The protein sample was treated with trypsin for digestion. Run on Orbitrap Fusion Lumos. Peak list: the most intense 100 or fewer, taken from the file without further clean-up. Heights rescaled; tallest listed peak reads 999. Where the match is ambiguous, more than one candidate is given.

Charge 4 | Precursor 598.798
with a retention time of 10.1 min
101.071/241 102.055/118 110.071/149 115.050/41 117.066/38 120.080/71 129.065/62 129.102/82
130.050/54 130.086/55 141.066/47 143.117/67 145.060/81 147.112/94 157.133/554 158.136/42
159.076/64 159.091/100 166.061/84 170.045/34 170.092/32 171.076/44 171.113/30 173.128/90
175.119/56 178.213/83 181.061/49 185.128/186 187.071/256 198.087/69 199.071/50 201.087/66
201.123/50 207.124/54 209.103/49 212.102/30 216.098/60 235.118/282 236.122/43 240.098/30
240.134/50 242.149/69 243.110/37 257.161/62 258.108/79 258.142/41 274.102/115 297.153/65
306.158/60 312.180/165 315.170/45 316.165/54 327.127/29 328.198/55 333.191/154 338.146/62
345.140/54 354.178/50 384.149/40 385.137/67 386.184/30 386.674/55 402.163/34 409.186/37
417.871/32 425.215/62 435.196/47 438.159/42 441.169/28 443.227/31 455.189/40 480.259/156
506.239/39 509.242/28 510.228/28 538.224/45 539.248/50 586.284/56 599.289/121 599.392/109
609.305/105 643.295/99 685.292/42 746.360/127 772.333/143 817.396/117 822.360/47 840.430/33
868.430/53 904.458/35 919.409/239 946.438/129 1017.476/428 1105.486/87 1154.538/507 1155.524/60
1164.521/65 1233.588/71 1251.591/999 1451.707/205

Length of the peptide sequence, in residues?
Residue count: 23.

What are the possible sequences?
ALQSGEAGGGLSLPHAEAHEFWK
Confidence in the match: 0.99

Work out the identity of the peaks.
mz,ion
101.071,Q immonium
102.055,E immonium
110.071,H immonium
115.050,internal GG
117.066,internal SG-CO
120.080,F immonium
129.065,internal AG
129.102,y1-H2O
130.086,y1-NH3
143.117,internal GL-CO
145.060,internal SG
147.112,y1
157.133,a2
158.136,a2 13C
159.076,internal GE-CO
159.091,W immonium
171.113,internal GL
173.128,internal LS-CO
185.128,b2
187.071,internal GE
198.087,internal QS-H2O
201.087,internal EA
201.123,internal LS
207.124,internal PH-CO
209.103,internal HA
216.098,internal QS
235.118,internal PH
236.122,internal PH 13C
240.098,internal GEA-H2O
240.134,internal GLS-H2O
242.149,internal LQ
243.110,internal AGGG
258.108,internal GEA
258.142,internal GLS
274.102,internal SGE
306.158,internal PHA
316.165,y2-NH3
333.191,y2
338.146,internal HAE
345.140,internal SGEA
402.163,internal QSGE
417.871,y10+++
435.196,internal PHAE
480.259,y3
506.239,internal PHAEA
509.242,y8++
586.284,b6
609.305,y4
643.295,internal PHAEAH
746.360,y5
817.396,y6
868.430,y16++
946.438,y7
1017.476,y8
1154.538,y9
1233.588,y10-H2O
1251.591,y10
1451.707,y12

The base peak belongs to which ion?
Ion y10 is the peak at m/z 1251.591: the last 10 residues (PHAEAHEFWK), charge 1+.

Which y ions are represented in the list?
y1, y2, y3, y4, y5, y6, y7, y8, y9, y10, y12 and y16.

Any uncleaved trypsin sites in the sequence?
No missed cleavages.